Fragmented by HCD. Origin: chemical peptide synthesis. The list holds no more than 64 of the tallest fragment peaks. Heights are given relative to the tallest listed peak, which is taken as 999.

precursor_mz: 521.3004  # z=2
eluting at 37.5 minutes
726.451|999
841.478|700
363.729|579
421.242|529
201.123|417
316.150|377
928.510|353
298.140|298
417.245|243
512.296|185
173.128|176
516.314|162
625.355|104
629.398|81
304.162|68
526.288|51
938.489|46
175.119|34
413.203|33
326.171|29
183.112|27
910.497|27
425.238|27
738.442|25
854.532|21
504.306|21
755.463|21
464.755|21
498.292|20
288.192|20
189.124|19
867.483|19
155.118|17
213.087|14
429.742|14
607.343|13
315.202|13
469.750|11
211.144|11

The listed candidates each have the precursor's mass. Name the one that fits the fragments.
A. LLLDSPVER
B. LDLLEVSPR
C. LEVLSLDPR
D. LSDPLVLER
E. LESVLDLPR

Candidate D. How many b and y ions match? 6 for A, 4 for B, 4 for C, 19 for D and 4 for E.

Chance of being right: 0.99
Matched peaks: a2+ at 173.128; y1+ at 175.119; b2-H2O+ at 183.112; b2+ at 201.123; int(PL) at 211.144; int(DP) at 213.087; b3-H2O+ at 298.140; y2+ at 304.162; y5++ at 315.202; b3+ at 316.150; int(DPL) at 326.171; y6++ at 363.729; b4+ at 413.203; y3+ at 417.245; y7++ at 421.242; int(DPLV) at 425.238; y8++ at 464.755; a5+ at 498.292; p-H2O++ at 512.296; y4+ at 516.314; b5+ at 526.288; b6-H2O+ at 607.343; b6+ at 625.355; y5+ at 629.398; y6+ at 726.451; b7+ at 738.442; y7+ at 841.478; b8+ at 867.483; y8-H2O+ at 910.497; y8+ at 928.510